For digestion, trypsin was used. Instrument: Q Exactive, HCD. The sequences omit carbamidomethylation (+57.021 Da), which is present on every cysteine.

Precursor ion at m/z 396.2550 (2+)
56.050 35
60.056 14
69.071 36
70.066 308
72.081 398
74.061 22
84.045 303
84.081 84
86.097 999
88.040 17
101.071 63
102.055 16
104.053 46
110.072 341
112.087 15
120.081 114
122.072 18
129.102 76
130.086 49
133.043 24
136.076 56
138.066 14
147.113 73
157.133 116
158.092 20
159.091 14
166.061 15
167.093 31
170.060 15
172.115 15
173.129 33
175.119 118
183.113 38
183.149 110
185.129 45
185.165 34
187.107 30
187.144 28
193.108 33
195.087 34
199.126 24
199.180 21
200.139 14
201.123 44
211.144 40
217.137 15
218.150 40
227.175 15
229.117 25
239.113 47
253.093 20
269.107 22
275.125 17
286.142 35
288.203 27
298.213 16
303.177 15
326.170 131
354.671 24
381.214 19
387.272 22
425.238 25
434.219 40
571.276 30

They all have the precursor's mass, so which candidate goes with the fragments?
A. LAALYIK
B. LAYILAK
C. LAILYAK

LAILYAK, choice C.

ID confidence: probable, 95%
Peaks accounted for: immonium L/I at 86.097 | a2 at 157.133 | immonium K-NH3 at 84.081 | y1-H2O at 129.102 | y1 at 147.113 | immonium Y at 136.076 | y1-NH3 at 130.086 | b2 at 185.129 | y2-NH3 at 201.123 | y2 at 218.150 | y3 at 381.214 | b3 at 298.213 | y2-H2O at 200.139